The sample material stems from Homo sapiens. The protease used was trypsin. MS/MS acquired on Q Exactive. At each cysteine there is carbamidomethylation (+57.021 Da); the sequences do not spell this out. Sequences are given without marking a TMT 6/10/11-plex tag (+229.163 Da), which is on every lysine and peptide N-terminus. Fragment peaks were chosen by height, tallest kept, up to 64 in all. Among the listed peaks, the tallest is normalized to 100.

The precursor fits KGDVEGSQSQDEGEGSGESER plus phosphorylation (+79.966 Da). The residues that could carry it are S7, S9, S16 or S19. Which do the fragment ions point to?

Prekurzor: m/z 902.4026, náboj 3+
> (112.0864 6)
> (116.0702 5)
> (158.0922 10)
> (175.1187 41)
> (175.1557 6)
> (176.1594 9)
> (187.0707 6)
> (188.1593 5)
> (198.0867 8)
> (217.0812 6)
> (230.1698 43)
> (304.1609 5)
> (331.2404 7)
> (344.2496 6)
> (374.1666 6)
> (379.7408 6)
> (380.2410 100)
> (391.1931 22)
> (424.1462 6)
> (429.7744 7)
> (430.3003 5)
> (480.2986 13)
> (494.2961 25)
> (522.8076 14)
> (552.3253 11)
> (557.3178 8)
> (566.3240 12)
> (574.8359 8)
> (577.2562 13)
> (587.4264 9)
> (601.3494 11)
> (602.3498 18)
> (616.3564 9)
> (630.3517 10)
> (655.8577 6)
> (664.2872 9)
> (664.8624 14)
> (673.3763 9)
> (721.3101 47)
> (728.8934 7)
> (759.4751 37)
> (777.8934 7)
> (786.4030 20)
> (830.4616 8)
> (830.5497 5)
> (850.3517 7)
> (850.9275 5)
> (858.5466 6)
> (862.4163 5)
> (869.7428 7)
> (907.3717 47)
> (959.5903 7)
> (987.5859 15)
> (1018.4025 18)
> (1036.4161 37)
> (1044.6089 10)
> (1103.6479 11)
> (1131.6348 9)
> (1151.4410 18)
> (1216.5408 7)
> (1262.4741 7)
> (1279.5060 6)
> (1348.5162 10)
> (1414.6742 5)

A modification at S9 accounts for b7^2+ at 566.3240, b8^2+ at 630.3517 and b7 at 1131.6348, whereas one at S7 does not. The signal assigned to y7 at 721.3101, y9 at 907.3717 and y10 at 1036.4161 is compatible with S9 and not with S16. Ion evidence (y7 at 721.3101, y9 at 907.3717 and y10 at 1036.4161) fits S9, not S19. KGDVEGSQS[+79.9663]QDEGEGSGESER, with S9 as the site.

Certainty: 0.99
What each peak is: immonium R-NH3 at 112.0864 | y1-NH3 at 158.0922 | y1 at 175.1187 | int. EG at 187.0707 | int. ES at 217.0812 | tag ion at 230.1698 | y2 at 304.1609 | y3-NH3 at 374.1666 | b3^2+ at 380.2410 | y3 at 391.1931 | b4^2+ at 429.7744 | b5^2+ at 494.2961 | b6^2+ at 522.8076 | b7-H2O^2+ at 557.3178 | b7^2+ at 566.3240 | y5 at 577.2562 | b1 at 587.4264 | b8^2+ at 630.3517 | y6 at 664.2872 | b9-H3PO4^2+ at 664.8624 | y7 at 721.3101 | b10-H3PO4^2+ at 728.8934 | b3 at 759.4751 | b11-H3PO4^2+ at 786.4030 | a4 at 830.5497 | y8 at 850.3517 | b12-H3PO4^2+ at 850.9275 | b4 at 858.5466 | precursor-H3PO4^3+ at 869.7428 | y9 at 907.3717 | a5 at 959.5903 | b5 at 987.5859 | y10-H2O at 1018.4025 | y10 at 1036.4161 | b6 at 1044.6089 | a7 at 1103.6479 | b7 at 1131.6348 | y11 at 1151.4410 | y12-NH3 at 1262.4741 | y12 at 1279.5060 | y13-H3PO4 at 1348.5162